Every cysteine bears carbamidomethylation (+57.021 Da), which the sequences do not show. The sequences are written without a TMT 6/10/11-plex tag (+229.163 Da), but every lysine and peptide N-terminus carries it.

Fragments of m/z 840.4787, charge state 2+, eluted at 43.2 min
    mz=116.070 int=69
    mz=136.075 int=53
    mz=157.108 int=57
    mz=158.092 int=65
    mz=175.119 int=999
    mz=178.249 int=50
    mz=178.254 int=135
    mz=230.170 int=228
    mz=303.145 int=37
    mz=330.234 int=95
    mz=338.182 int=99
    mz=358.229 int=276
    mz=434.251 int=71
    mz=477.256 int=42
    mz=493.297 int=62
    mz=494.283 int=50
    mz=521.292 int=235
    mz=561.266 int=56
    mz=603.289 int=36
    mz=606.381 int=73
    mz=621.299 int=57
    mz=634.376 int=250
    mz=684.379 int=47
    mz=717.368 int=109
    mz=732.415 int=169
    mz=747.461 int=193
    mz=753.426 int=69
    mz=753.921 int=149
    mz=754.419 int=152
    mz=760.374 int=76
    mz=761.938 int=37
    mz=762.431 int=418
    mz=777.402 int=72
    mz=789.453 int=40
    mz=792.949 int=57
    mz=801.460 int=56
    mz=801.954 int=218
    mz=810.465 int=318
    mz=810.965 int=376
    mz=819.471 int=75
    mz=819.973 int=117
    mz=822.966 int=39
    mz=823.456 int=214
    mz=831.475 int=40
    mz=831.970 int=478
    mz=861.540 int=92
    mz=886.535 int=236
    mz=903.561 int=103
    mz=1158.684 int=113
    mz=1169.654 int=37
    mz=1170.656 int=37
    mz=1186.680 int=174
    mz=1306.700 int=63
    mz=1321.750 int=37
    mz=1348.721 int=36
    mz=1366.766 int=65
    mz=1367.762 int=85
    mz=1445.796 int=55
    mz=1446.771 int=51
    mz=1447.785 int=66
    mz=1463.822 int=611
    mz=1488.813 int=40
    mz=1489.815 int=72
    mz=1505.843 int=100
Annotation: y1 +R at 175.119; y3 +YR at 494.283; y6 +PGE at 777.402; b1 +Q at 358.229; b2 +Y at 521.292; b3 +L at 634.376; b4 +L at 747.461; b5 +R at 903.561; b8 +PGE at 1186.680; b10 +YR at 1505.843; b10^2 at 753.426; y1-H2O at 157.108; y1-NH3 at 158.092; y3-NH3 at 477.256; y6-NH3 at 760.374; b5-NH3 at 886.535; b8-NH3 at 1169.654; b10-NH3 at 1488.813; a1 at 330.234; a2 at 493.297; a3 at 606.381; a8 at 1158.684; p-H2O^2 at 831.475; p-NH3^2 at 831.970; int. PGEYR at 603.289; Y immonium at 136.075; tag ion at 230.170; b8-NH3+i at 1170.656
Top hit: QYLLRPGEYRR (very high, 99%)
Backbone bonds with an ion: 7 of 10; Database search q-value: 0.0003; Order not fixed by the main ion series: P6-E8, Y9-R10

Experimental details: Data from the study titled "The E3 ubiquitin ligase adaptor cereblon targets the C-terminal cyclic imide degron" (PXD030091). Organisms in this study: Homo sapiens and Bos taurus. Sample details: material: eye lens; extract: tryptic peptides, high-pH reversed-phase fraction; fraction: 4. Protease for the digest: trypsin. Instrument: Orbitrap Fusion Lumos; fragmentation: HCD.